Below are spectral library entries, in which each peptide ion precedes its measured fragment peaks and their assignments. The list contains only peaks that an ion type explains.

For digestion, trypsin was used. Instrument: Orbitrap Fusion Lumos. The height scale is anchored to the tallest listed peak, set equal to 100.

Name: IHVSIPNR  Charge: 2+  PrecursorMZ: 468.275
	110.071  23 [imm H]
	175.117  7 [y1]
	209.139  14 [internal HV-28]
	223.155  13 [a2]
	237.134  12 [internal HV]
	251.150  51 [b2]
	350.218  13 [b3]
	369.187  13 [y3-17]
	386.214  12 [y3]
	437.246  2 [b4]
	499.298  4 [y4]
	586.329  68 [y5]
	685.398  100 [y6]
	822.456  44 [y7]
How sure: 0.99

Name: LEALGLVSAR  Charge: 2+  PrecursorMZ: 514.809
	102.055  4 [imm E]
	143.118  1 [internal LG-28]
	157.133  5 [internal AL-28]
	158.092  2 [y1-17]
	171.112  2 [internal LG]
	175.119  7 [y1]
	185.127  2 [internal AL]
	185.164  8 [internal LV-28]
	201.086  3 [internal EA]
	213.160  4 [internal LV]
	215.139  45 [a2]
	242.149  3 [internal ALG]
	243.133  54 [b2]
	246.156  3 [y2]
	270.180  5 [internal GLV]
	296.159  3 [b3-18]
	314.170  38 [b3]
	316.161  4 [y3-17]
	333.187  10 [y3]
	355.233  2 [internal ALGL]
	371.190  2 [internal EALG]
	415.228  1 [y4-17]
	432.256  19 [y4]
	456.284  1 [a5]
	466.263  1 [b5-18]
	484.274  1 [b5]
	545.339  11 [y5]
	585.331  1 [y6-17]
	602.361  89 [y6]
	715.445  34 [y7]
	786.481  100 [y8]
	897.509  4 [y9-18]
	915.525  20 [y9]
How sure: 0.99